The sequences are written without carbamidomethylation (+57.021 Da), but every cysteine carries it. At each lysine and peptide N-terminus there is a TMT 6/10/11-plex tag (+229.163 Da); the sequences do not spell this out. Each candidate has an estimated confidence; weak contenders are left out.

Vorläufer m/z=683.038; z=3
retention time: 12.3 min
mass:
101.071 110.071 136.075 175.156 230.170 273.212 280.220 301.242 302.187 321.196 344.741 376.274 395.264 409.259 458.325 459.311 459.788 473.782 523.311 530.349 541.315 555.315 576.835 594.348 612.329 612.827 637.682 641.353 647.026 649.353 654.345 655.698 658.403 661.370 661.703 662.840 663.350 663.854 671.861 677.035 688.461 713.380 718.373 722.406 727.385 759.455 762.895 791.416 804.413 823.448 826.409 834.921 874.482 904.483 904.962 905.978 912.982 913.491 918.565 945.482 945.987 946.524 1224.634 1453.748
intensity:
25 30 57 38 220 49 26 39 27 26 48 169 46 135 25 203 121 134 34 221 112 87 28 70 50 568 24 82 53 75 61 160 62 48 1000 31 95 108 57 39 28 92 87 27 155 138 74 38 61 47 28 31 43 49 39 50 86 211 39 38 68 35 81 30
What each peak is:
mz,ion
101.07,imm Q
136.08,imm Y
230.17,intact tag
344.74,b2^2
376.27,y1
409.26,b3^2
459.31,y2-CH4SO
473.78,b4^2
523.31,y2
530.35,y3-CH4SO
555.32,b5^2
594.35,y3
612.83,b6^2
654.35,b7-H2O^2
658.40,y4-CH4SO
661.70,p-CH4SO^3
663.35,b7^2
663.85,b7^2 M+1
677.04,p-H2O^3
718.37,b8-H2O^2
722.41,y4
727.39,b8^2
759.46,y5-CH4SO
762.90,b9^2
823.45,y5
874.48,y6-CH4SO
1224.63,b6
1453.75,b8
Candidate sequences:
1) KTEEYDTQAM(+15.99)K [99%]
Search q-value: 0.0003 | Protein match: Lipid scramblase CLPTM1L (CLPTM1L, Q5ZKJ0) | Organism: Gallus gallus | Stretches of unproven order: K1-T2

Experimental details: organism=Gallus gallus. Sample details: strain: specific-pathogen-free chicken; material: bursa of Fabricius; fraction: 8. The digesting enzyme was trypsin. The mass spectrometer used was Q Exactive Plus, with HCD as the fragmentation method.